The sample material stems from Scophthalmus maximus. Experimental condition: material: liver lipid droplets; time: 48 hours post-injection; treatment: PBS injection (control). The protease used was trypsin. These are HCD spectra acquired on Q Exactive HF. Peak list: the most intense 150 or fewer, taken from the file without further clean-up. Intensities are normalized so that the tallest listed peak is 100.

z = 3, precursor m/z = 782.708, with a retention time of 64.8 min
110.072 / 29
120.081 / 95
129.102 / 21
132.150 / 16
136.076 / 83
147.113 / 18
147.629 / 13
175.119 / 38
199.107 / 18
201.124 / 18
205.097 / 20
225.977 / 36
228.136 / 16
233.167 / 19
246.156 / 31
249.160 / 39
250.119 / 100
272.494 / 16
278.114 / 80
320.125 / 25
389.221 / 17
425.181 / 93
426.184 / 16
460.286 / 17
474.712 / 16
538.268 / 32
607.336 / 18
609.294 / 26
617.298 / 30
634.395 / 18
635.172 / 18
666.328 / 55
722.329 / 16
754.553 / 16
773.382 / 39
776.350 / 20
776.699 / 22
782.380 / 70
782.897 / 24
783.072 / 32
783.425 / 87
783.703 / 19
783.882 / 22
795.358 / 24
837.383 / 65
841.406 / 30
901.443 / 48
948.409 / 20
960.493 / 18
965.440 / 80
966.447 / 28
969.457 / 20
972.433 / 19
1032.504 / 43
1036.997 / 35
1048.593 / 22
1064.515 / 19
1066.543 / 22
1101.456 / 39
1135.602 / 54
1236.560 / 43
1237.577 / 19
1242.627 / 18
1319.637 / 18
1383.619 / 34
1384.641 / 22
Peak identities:
250.119,a2
120.081,imm. F
425.181,b3
136.076,imm. Y
965.440,y8
278.114,b2
837.383,y7
666.328,b5
901.443,y8-CH4SO
1236.560,y11
773.382,y7-CH4SO
175.119,y1
1383.619,y12
538.268,b4
246.156,y2
617.298,int. PTVFGD
966.447,y8 isotope
320.125,int. FGD
776.699,prec-H2O+++
205.097,int. FG
948.409,y8-NH3
1064.515,y9
201.124,int. TV
199.107,int. PT
607.336,y5
389.221,int. FIQ
460.286,y4
228.136,int. VQ
474.712,y8-NH3++
426.184,b3 isotope
Assignment: (+57.02)-GYFIQPTVFGDVQDDM(+15.99)TIAR (confidence 75%); or anything else (confidence 25%)
Neutral mass: 2345.102 Da